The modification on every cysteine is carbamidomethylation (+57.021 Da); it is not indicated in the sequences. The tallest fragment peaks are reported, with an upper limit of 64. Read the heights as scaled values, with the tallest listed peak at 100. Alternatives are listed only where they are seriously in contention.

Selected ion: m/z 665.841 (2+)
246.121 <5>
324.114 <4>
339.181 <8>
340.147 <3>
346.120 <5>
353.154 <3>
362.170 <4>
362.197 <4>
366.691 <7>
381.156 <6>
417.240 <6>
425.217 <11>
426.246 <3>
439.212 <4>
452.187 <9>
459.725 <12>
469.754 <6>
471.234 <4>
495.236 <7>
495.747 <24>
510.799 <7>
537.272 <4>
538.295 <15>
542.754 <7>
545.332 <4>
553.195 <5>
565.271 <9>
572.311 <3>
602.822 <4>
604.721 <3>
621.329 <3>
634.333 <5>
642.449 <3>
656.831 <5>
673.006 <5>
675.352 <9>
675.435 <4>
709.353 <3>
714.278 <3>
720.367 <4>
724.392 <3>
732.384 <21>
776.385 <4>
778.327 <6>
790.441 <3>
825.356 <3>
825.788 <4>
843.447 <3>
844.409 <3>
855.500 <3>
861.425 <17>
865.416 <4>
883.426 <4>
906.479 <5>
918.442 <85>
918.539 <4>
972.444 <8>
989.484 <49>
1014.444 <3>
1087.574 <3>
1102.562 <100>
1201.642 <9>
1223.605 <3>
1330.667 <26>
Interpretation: EVLAGEGHLYSR 0.99
Molecular formula: C58H91N17O19 | Monoisotopic mass: 1329.6677 Da | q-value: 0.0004 | Species: Mus musculus | Observed mass: 1329.667 Da | Specificity: one end was not made by the enzyme | Order not shown by the fragments: Y10-R12
Explained peaks:
* 1102.562 = y10
* 918.442 = y8
* 989.484 = y9
* 1330.667 = prec
* 732.384 = y6
* 861.425 = y7
* 538.295 = y4
* 459.725 = y8++
* 425.217 = y3
* 675.352 = y5
* 1201.642 = y11
* 972.444 = y9-NH3
* 366.691 = y6++
* 495.236 = y9++
* 906.479 = b9
* 656.831 = prec-H2O++
* 471.234 = internal GHLY
* 844.409 = y7-NH3

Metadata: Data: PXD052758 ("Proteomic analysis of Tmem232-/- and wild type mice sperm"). Sample species: Mus musculus. Experimental condition: material: sperm from caudal epididymis; time: 8 weeks old; multiplexed genotypes: Tmem232 knockout and wild type. The protease here was trypsin. Instrument = timsTOF Pro. Fragment m/z values are singly charged equivalents where a charge could be assigned, and as recorded otherwise.